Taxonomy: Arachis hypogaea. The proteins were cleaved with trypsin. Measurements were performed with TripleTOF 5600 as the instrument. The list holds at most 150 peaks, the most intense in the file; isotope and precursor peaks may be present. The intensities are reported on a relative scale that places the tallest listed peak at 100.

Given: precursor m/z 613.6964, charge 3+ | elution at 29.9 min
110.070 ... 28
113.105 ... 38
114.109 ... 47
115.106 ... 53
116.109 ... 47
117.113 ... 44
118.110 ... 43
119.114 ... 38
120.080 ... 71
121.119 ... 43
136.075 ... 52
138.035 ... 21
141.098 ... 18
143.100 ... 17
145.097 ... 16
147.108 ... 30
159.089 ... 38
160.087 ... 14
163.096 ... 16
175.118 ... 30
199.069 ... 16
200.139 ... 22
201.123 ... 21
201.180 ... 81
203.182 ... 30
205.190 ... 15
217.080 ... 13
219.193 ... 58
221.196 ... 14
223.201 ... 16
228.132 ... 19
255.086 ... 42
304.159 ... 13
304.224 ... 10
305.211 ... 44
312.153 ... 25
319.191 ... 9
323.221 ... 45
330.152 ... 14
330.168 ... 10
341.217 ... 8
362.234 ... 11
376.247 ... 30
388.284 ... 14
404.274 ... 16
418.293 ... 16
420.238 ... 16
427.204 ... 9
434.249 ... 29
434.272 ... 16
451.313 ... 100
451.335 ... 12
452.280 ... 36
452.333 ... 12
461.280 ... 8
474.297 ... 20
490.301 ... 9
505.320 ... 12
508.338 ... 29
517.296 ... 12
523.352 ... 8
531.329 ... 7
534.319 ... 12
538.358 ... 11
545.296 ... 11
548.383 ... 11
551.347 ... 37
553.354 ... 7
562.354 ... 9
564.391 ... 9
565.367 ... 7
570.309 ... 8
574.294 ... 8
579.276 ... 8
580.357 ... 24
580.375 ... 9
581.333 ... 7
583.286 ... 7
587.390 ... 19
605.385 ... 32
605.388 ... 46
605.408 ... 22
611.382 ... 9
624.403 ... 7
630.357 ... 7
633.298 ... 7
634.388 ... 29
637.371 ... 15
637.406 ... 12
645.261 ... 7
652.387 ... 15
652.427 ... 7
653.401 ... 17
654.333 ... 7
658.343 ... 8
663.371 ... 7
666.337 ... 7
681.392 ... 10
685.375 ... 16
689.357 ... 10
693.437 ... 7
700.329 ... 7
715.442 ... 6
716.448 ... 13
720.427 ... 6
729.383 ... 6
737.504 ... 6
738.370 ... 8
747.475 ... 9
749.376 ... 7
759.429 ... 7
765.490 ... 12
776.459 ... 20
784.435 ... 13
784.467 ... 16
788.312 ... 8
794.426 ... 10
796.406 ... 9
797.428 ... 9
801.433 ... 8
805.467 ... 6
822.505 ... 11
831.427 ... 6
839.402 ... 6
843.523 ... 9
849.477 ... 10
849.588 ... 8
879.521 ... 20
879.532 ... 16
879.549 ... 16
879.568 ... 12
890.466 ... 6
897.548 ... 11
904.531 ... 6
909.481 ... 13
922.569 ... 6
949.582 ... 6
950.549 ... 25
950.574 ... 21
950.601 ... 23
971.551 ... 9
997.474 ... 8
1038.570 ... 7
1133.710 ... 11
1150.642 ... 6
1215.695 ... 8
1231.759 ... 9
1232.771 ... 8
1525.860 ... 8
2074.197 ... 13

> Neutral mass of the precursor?
From (m/z − 1.00728) × 3 we get 1838.067 Da.

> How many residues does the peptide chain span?
Peptide length = 13 residues.

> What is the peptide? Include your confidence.
1. [+304.2054]-FVTLGGALGNPGK[+304.2054] (firm)

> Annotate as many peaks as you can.
451.31 y1, 508.34 y2, 605.39 y3, 776.46 y5, 452.28 b1, 551.35 b2, 652.39 b3, 765.49 b4, 822.51 b5, 879.52 b6, 950.55 b7, 759.43 y5-17, 634.39 b3-18, 747.48 b4-18, 523.35 a2, 624.40 a3, 922.57 a7, 305.21 cleaved tag, 113.11 tag reporter, 114.11 tag reporter, 115.11 tag reporter, 116.11 tag reporter, 117.11 tag reporter, 118.11 tag reporter, 119.11 tag reporter, 121.12 tag reporter